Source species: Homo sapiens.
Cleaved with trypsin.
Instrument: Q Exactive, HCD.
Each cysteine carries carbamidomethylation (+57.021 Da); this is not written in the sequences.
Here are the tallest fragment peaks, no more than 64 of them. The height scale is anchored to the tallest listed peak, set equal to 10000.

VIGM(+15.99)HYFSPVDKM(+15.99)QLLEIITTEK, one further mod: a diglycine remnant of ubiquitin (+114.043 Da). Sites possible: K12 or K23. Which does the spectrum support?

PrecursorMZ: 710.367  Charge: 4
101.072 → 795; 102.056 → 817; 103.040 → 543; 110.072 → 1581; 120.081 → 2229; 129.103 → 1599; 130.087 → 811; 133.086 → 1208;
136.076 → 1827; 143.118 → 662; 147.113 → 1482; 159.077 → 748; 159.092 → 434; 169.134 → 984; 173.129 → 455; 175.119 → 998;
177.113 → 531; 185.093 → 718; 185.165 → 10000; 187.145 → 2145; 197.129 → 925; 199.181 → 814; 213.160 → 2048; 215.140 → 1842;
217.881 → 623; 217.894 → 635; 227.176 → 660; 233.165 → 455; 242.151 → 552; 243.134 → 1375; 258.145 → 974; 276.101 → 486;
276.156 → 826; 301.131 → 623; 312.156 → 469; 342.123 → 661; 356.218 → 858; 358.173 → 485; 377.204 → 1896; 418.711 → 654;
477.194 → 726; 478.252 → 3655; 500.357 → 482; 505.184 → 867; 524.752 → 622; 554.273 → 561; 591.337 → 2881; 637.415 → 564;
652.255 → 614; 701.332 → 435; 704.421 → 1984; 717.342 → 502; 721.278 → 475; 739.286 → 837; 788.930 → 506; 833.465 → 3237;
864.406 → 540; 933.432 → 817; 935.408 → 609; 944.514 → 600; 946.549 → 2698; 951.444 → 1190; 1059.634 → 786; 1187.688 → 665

A fit to y4 at 478.252, y5 at 591.337 and y7 at 833.465 is obtained with K12 and not with K23. Position of the modification: K12. Written out: VIGM(+15.99)HYFSPVDK(+114.04)M(+15.99)QLLEIITTEK.

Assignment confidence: near certain
Matched peaks:
- 101.07: immonium Q
- 102.06: immonium E
- 110.07: immonium H
- 120.08: immonium F
- 129.10: y1-H2O
- 130.09: y1-NH3
- 136.08: immonium Y
- 147.11: y1
- 169.13: int(PV-CO)
- 185.09: int(SP)
- 185.17: a2
- 187.15: int(IT-CO)
- 197.13: int(PV)
- 199.18: int(LL-CO)
- 213.16: b2
- 215.14: int(IT)
- 227.18: int(LL)
- 242.15: int(QL)
- 243.13: int(LE)
- 258.15: y2-H2O
- 276.10: int(M(+15.99)Q)
- 276.16: y2
- 301.13: int(HY)
- 312.16: int(PVD)
- 342.12: int(GM(+15.99)H)
- 356.22: int(LLE)
- 358.17: int(DK(+114.04))
- 377.20: y3
- 478.25: y4
- 505.18: int(GM(+15.99)HY)
- 524.75: b9²⁺
- 554.27: b5
- 591.34: y5
- 701.33: int(PVDK(+114.04)M(+15.99))
- 704.42: y6
- 717.34: b6
- 788.93: y12²⁺
- 833.47: y7
- 864.41: b7
- 933.43: b8-H2O
- 944.51: y15²⁺
- 946.55: y8
- 951.44: b8
- 1059.63: y9
- 1187.69: y10